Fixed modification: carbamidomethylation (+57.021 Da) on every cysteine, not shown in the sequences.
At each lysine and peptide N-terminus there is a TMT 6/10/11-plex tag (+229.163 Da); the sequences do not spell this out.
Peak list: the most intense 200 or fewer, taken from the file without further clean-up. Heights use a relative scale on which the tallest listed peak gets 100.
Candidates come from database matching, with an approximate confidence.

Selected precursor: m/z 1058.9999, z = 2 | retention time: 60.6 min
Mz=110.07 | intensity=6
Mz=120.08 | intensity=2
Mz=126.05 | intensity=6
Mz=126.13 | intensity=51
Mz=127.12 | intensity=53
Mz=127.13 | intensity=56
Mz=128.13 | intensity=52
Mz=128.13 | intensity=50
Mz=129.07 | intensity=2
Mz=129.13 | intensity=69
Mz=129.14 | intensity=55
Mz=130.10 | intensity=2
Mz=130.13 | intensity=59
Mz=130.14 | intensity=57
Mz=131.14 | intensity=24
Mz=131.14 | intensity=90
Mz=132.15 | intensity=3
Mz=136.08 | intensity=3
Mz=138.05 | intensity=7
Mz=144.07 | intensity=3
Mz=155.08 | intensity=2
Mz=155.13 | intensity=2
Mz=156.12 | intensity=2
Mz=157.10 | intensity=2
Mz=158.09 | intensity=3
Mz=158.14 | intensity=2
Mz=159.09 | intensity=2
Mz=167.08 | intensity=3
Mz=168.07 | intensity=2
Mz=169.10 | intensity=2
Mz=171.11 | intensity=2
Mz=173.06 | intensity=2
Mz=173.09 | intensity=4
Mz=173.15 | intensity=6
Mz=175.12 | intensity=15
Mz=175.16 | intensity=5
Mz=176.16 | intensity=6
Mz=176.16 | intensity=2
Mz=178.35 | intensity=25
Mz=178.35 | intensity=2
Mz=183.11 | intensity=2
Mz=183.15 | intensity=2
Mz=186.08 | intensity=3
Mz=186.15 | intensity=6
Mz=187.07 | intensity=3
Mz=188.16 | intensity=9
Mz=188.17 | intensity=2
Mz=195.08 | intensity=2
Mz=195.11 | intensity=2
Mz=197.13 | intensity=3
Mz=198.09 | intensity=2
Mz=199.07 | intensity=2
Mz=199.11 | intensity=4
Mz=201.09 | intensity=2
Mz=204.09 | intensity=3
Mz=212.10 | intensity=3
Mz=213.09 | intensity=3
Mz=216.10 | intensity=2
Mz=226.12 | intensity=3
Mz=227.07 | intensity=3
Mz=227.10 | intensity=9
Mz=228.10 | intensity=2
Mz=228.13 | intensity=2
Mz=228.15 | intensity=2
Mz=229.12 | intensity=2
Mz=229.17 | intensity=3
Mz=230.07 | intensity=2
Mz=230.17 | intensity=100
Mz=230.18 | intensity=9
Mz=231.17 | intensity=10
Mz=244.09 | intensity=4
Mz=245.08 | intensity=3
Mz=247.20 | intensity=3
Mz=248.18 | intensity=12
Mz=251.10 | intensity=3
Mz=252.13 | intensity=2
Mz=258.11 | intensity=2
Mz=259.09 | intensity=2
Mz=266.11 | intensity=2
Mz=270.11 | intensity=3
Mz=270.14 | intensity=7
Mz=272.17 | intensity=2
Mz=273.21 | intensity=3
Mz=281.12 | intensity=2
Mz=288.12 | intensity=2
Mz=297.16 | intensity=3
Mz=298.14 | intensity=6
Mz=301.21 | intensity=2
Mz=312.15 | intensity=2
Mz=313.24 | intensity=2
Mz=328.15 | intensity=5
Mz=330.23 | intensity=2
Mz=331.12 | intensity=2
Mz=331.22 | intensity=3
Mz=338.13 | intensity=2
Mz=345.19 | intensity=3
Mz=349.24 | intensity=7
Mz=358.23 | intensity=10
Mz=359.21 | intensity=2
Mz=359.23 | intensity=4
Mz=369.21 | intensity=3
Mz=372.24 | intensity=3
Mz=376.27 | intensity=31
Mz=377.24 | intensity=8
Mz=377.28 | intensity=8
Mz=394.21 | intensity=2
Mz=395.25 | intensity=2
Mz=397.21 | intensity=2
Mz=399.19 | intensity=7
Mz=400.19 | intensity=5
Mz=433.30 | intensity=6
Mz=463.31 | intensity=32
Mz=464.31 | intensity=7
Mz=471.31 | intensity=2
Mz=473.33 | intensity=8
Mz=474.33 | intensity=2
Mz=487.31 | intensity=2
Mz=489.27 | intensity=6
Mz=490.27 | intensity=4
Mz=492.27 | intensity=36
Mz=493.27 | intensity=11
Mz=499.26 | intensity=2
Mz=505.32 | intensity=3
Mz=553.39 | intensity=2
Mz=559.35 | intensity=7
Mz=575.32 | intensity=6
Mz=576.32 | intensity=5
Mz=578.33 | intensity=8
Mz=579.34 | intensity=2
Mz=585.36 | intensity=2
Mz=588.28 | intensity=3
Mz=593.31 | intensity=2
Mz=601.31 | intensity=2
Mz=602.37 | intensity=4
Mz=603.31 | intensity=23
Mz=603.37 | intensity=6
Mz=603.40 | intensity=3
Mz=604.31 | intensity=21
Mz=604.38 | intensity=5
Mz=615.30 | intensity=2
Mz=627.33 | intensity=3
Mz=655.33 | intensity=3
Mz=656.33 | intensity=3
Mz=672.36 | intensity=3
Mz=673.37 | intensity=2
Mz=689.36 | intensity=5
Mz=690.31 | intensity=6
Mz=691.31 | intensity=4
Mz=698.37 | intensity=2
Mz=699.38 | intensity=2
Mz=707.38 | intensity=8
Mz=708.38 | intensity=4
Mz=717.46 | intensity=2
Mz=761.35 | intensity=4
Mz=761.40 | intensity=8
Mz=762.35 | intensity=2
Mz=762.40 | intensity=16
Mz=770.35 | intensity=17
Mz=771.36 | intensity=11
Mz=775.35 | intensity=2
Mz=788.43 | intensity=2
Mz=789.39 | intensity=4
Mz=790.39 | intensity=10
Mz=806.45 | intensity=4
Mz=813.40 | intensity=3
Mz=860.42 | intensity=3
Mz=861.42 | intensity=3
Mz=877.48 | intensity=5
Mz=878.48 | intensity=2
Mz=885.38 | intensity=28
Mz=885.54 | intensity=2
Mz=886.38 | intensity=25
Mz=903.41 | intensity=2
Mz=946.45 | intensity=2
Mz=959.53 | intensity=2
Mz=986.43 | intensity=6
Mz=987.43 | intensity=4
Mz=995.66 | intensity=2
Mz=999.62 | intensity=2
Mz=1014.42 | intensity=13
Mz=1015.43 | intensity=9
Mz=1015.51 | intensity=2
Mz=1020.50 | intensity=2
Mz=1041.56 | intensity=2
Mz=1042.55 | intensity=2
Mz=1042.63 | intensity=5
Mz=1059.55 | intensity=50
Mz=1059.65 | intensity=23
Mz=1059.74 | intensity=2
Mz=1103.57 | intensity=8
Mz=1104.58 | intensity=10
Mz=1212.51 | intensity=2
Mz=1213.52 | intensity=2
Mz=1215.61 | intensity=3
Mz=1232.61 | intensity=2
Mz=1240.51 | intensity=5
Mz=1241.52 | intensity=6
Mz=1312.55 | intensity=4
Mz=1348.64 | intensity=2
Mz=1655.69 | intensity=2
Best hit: FDYDDEPEAVEDSK
Match confidence: almost certain
Elemental formula: C87[13C]8H139N17[15N]2O35
Calculated mass: 2115.9890 Da
Cleavages seen: 12 of 13
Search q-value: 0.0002
Observed mass: 2115.985 Da
Assignments:
120.08,imm F
126.13,reporter
127.12,reporter
127.13,reporter
128.13,reporter
128.13,reporter
129.13,reporter
129.14,reporter
130.13,reporter
130.14,reporter
131.14,reporter
131.14,reporter
132.15,reporter isotope
136.08,imm Y
230.17,tag ion
231.17,tag ion isotope
298.14,int(PEA)
349.24,a1
376.27,y1
377.24,b1
377.28,y1 isotope
397.21,int(PEAV)
463.31,y2
464.31,y2 isotope
492.27,b2
493.27,b2 isotope
578.33,y3
579.34,y3 isotope
627.33,a3
655.33,b3
689.36,y4-H2O
707.38,y4
708.38,y4 isotope
770.35,b4
771.36,b4 isotope
788.43,y5-H2O
806.45,y5
877.48,y6
878.48,y6 isotope
885.38,b5
886.38,b5 isotope
986.43,a6
987.43,a6 isotope
1014.42,b6
1015.43,b6 isotope
1103.57,y8
1104.58,y8 isotope
1232.61,y9
1240.51,b8
1241.52,b8 isotope

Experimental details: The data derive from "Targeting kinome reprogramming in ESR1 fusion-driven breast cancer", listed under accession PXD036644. The study covers Homo sapiens and Mus musculus. Conditions of this sample: material: patient-derived xenograft tumor; clinical group: ER-positive breast cancer; fraction: 04. Digestion protease: trypsin. Measured on LTQ Orbitrap (HCD).